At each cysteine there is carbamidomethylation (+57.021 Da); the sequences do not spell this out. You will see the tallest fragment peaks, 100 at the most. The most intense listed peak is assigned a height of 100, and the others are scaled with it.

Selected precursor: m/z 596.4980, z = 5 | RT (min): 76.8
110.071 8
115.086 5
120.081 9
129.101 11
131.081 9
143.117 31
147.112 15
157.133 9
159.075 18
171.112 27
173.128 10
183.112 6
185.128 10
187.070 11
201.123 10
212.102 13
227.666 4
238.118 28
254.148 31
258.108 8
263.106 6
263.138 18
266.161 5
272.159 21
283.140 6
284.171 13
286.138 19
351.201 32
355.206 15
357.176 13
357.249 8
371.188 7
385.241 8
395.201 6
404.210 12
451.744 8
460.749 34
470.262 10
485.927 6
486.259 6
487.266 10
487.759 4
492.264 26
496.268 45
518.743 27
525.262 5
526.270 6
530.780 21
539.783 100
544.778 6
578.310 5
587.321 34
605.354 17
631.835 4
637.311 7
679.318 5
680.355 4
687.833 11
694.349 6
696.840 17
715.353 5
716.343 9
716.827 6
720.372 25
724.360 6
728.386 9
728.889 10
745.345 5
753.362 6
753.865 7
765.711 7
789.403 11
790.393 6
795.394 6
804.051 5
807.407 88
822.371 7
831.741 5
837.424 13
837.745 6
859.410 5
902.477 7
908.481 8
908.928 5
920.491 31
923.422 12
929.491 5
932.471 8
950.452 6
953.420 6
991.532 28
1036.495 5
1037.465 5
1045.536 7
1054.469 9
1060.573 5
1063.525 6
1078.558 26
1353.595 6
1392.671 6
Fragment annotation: no ion series assigned
Peptide: unassigned
Neutral mass: 2977.454 Da

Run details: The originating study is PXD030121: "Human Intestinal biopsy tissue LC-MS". Sample from Homo sapiens. Recorded for this sample: material: colon biopsy tissue; clinical group: severe ulcerative colitis; treatment: none (no infliximab history). Cleavage enzyme: trypsin. Acquisition details: instrument Orbitrap Exploris 480, fragmentation HCD.